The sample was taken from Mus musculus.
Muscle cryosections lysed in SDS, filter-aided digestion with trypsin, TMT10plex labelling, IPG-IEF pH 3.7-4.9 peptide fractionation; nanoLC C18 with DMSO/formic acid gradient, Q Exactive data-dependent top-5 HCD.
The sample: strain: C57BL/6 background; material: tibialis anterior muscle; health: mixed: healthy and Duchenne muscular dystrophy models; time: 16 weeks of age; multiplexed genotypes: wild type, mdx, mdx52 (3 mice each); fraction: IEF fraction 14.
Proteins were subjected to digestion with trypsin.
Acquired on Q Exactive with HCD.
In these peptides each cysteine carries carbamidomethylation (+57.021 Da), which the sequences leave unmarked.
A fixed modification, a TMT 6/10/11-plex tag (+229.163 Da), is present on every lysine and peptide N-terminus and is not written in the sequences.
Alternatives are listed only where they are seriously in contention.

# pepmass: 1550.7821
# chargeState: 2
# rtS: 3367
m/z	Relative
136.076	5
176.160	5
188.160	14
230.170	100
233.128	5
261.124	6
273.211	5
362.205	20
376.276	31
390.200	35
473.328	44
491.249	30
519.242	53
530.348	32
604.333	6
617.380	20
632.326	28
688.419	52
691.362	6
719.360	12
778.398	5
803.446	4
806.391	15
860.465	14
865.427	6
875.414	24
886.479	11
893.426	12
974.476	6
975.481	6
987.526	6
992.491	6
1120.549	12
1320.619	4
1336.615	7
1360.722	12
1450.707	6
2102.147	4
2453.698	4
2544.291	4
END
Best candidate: CELSSSVQTDINLPYLTM[Oxidation]DASGPK
Certainty: 99%
Modifications: oxidation on M18
Elemental formula: C127[13C]8H220N30[15N]2O46S2
Calculated monoisotopic mass: 3099.5510 Da
Mass error: -0.4 ppm
Cleavages seen: 15 of 23
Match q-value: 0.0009
Organism: Mus musculus
Observed mass: 3099.550 Da
Residues the ladder does not order: T9-D10, I11-M18
Peaks accounted for: immonium Y at 136.076, cleaved tag at 230.170, PY-CO internal at 233.128, PY internal at 261.124, a1 at 362.205, y1 at 376.276, b1 at 390.200, y2 at 473.328, a2 at 491.249, b2 at 519.242, y3 at 530.348, a3 at 604.333, y4 at 617.380, b3 at 632.326, y5 at 688.419, a4 at 691.362, b4 at 719.360, a5 at 778.398, y6 at 803.446, b5 at 806.391, a6 at 865.427, b6-H2O at 875.414, y7-CH4SO at 886.479, b6 at 893.426, b7-H2O at 974.476, b7-H2O M+1 at 975.481, y8-CH4SO at 987.526, b7 at 992.491, b8 at 1120.549, b10 at 1336.615, y11-CH4SO at 1360.722